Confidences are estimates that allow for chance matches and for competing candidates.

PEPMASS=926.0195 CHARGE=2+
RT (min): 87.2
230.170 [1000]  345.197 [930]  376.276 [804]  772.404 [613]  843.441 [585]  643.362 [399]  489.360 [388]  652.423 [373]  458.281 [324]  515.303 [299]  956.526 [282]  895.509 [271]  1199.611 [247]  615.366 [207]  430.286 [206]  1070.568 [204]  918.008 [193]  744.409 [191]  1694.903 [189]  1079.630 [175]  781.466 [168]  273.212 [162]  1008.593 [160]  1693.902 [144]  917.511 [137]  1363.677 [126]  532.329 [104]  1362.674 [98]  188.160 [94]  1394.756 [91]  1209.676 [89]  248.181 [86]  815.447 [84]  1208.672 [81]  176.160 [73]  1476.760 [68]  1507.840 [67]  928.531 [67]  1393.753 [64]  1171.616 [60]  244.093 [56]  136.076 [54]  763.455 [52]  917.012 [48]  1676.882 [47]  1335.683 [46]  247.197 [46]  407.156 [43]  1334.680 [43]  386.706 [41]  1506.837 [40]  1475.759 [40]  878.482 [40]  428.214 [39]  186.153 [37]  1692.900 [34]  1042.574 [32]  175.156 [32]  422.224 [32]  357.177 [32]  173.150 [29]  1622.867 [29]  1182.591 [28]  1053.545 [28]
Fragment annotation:
m/z 136.076: Y immonium
m/z 230.170: whole tag
m/z 244.093: NE internal
m/z 345.197: b1
m/z 357.177: LNE internal
m/z 376.276: y1
m/z 407.156: NEY internal
m/z 428.214: LGQE internal
m/z 430.286: a2
m/z 458.281: b2
m/z 489.360: y2
m/z 515.303: b3
m/z 615.366: a4
m/z 643.362: b4
m/z 652.423: y3
m/z 744.409: a5
m/z 763.455: y4-H2O
m/z 772.404: b5
m/z 781.466: y4
m/z 815.447: a6
m/z 843.441: b6
m/z 878.482: y5-NH3
m/z 895.509: y5
m/z 917.012: precursor-H2O++
m/z 917.511: precursor-NH3++
m/z 918.008: precursor-NH3++ isotope
m/z 928.531: a7
m/z 956.526: b7
m/z 1008.593: y6
m/z 1042.574: a8
m/z 1053.545: b8-NH3
m/z 1070.568: b8
m/z 1079.630: y7
m/z 1171.616: a9
m/z 1182.591: b9-NH3
m/z 1199.611: b9
m/z 1208.672: y8
m/z 1209.676: y8 isotope
m/z 1334.680: a10
m/z 1335.683: a10 isotope
m/z 1362.674: b10
m/z 1363.677: b10 isotope
m/z 1393.753: y10
m/z 1394.756: y10 isotope
m/z 1475.759: b11
m/z 1476.760: b11 isotope
m/z 1506.837: y11
m/z 1507.840: y11 isotope
Ranking: {"[TMT6plex]-DLGQEALNEYLK[TMT6plex]": "near certain, 99%"}
PTMs: a TMT 6/10/11-plex tag on the N-terminus and a TMT 6/10/11-plex tag on K12; Molecular formula: C77[13C]8H137N17[15N]2O26; Matched intensity: 89%

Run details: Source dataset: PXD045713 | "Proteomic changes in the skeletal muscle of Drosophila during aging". The sample analysed here came from Drosophila melanogaster. Conditions of this sample: run type: fraction series; strain: w1118; material: thorax (skeletal muscle), male; mixed conditions: age 1 week and 8 weeks; fraction: 13. Protease: trypsin. Measured on Orbitrap Fusion (HCD).